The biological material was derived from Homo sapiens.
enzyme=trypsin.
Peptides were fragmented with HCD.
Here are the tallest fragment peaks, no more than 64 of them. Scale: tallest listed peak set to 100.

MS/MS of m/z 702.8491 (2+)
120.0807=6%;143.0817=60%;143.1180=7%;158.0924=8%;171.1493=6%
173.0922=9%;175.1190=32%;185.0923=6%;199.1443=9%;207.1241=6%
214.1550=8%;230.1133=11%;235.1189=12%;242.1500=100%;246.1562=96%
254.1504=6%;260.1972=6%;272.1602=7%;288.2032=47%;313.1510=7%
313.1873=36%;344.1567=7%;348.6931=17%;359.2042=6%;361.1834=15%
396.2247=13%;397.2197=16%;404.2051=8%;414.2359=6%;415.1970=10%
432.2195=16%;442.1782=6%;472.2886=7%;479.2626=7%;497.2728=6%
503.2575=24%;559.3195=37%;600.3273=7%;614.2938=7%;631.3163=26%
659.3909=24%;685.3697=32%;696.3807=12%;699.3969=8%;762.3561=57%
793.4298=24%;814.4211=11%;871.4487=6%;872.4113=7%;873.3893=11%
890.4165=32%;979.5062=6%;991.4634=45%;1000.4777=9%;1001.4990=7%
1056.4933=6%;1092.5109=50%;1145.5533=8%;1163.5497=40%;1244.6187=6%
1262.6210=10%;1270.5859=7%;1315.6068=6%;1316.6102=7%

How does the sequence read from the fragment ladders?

Precursor m/z 702.8491, charge 2+, neutral mass 1403.684 Da.

The y-ion series, read from the C-terminus, with a start of 19.018 (water plus a proton):
y1 175.1190: +156.1012 = R
y2 246.1562: +71.0372 = A
y3 361.1834: +115.0272 = D
y4 432.2195: +71.0361 = A
y5 503.2575: +71.0380 = A
y6 631.3163: +128.0588 = Q
y7 762.3561: +131.0398 = M
y8 890.4165: +128.0604 = Q
y9 991.4634: +101.0469 = T
y10 1092.5109: +101.0475 = T
y11 1163.5497: +71.0388 = A
y12 1262.6210: +99.0713 = V
From the last y ion to the whole peptide (MH+): 142.07 = tentatively A + A

From a start of one proton (1.007), the b ions read from the N-terminal end:
b(n) 143.0817: +142.0744 = tentatively A + A
b(n) 242.1500: +99.0683 = V
b(n) 313.1873: +71.0373 = A
b(n) 414.2359: +101.0486 = T

Result: <142.0744>VATTQMQAADAR, incomplete where a mass is shown.

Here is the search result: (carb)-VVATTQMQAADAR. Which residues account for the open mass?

142.0744 = (carb)-V (calculated 142.074)
The peptide's calculated mass is 1403.683 Da.

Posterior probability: 0.99
Peak assignments:
mz,ion
175.1190,y1
246.1562,y2
361.1834,y3
432.2195,y4
503.2575,y5
631.3163,y6
762.3561,y7
890.4165,y8
991.4634,y9
1092.5109,y10
1163.5497,y11
1262.6210,y12
143.0817,b1
242.1500,b2
313.1873,b3
414.2359,b4
158.0924,y1-17
344.1567,y3-17
415.1970,y4-17
614.2938,y6-17
872.4113,y8-18
873.3893,y8-17
396.2247,b4-18
497.2728,b5-18
214.1550,a2
173.0922,int. AT
230.1133,int. TQ
254.1504,int. VAT-18
272.1602,int. VAT